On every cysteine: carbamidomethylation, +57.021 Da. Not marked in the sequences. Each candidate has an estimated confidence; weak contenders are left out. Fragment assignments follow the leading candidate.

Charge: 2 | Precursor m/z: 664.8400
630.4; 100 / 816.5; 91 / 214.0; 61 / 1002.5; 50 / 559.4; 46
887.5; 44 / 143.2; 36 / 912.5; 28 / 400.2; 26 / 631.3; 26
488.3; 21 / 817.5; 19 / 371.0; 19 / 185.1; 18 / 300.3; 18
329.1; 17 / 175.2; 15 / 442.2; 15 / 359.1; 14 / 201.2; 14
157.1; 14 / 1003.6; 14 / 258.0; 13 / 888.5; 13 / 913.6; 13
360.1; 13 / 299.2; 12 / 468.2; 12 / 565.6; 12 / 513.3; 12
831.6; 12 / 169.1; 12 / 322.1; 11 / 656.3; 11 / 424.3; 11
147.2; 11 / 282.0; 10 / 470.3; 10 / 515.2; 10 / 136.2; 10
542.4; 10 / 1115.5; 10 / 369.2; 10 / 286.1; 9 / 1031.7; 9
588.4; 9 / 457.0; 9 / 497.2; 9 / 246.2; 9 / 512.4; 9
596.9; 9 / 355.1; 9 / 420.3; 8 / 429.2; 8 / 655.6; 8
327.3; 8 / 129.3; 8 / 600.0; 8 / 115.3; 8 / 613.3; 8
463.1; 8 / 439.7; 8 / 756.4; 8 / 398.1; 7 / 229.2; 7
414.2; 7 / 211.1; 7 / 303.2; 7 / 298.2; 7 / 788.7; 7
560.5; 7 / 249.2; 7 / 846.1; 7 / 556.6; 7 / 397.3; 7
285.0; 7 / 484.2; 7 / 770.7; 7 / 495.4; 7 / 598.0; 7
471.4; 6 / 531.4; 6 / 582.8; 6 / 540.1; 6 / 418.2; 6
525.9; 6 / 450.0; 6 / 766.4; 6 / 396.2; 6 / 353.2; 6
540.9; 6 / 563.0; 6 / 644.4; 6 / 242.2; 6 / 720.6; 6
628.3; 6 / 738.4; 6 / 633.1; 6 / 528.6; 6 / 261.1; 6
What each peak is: 175.2 y1 +R; 246.2 y2 +A; 488.3 y4 +QN; 559.4 y5 +A; 630.4 y6 +A; 816.5 y7 +W; 887.5 y8 +A; 1002.5 y9 +D; 1115.5 y10 +L; 143.2 b2 +AA; 214.0 b3 +A; 327.3 b4 +L; 442.2 b5 +D; 513.3 b6 +A; 157.1 y1-H2O; 229.2 y2-NH3; 470.3 y4-H2O; 613.3 y6-NH3; 424.3 b5-H2O; 495.4 b6-H2O; 115.3 a2; 299.2 a4; 414.2 a5; 560.5 y5 isotope; 631.3 y6 isotope; 817.5 y7 isotope; 888.5 y8 isotope; 1003.6 y9 isotope
Sequence: AAALDAWAAQNAR - very high
Theoretical neutral mass: 1327.6633 Da
Mass error: +1.6 ppm
Intensity explained: 50%
Precursor neutral mass: 1327.665 Da
Stretches of unproven order: Q10-N11

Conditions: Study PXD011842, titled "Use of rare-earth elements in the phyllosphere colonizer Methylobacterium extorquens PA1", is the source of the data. The sample derives from Methylorubrum extorquens PA1. Sample conditions: strain: PA1; material: bacterial cells. The digesting enzyme was trypsin. Acquisition: HCD on Orbitrap Fusion. Fragment masses are of low resolution, good to about 0.5 m/z.